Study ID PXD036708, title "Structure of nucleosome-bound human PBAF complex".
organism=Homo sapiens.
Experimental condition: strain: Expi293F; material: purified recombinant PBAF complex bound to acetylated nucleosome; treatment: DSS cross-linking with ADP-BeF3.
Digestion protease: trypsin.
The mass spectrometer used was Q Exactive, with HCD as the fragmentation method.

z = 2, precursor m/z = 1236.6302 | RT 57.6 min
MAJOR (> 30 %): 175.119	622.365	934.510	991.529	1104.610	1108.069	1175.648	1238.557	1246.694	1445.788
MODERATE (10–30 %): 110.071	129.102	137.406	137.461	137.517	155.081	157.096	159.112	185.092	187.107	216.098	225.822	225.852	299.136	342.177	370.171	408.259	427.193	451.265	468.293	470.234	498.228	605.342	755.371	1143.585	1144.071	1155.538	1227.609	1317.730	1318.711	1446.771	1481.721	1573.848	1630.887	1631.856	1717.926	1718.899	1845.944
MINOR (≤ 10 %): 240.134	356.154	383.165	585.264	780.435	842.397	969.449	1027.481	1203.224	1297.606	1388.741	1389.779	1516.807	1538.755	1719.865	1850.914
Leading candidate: SVAPSGGAGASGGAGAAAALGPGGTPGPPVR (prob. 99%)
Formula: C104H170N34O36 | Monoisotopic mass: 2471.2517 Da | Taxon: Homo sapiens | Precursor neutral mass: 2471.246 Da | Residues the ladder does not order: S1-V2, P4-A8, G9-A10, P22-G23, G24-T25, P26-G27, P28-V30
Fragment ions: y1+ (175.119); y4+ (468.293); y6+ (622.365); y8+ (780.435); y10+ (934.510); y11+ (991.529); y12+ (1104.610); y13+ (1175.648); y14+ (1246.694); y15+ (1317.730); y16+ (1388.741); y17+ (1445.788); y18+ (1516.807); y19+ (1573.848); y20+ (1630.887); y21+ (1717.926); y23+ (1845.944); y28++ (1108.069); y29++ (1143.585); b2+ (187.107); b10+ (755.371); b11+ (842.397); b14+ (1027.481); b16+ (1155.538); b18+ (1297.606); b20+ (1481.721); b21+ (1538.755); b25+ (1850.914); y4-NH3+ (451.265); y6-NH3+ (605.342); b3-H2O+ (240.134); a2+ (159.112); precursor-H2O++ (1227.609); internal GP (155.081); internal PS-CO (157.096); internal PS (185.092); internal GAS (216.098); internal PSGG (299.136); internal PSGGA (370.171); internal PSGGAG (427.193)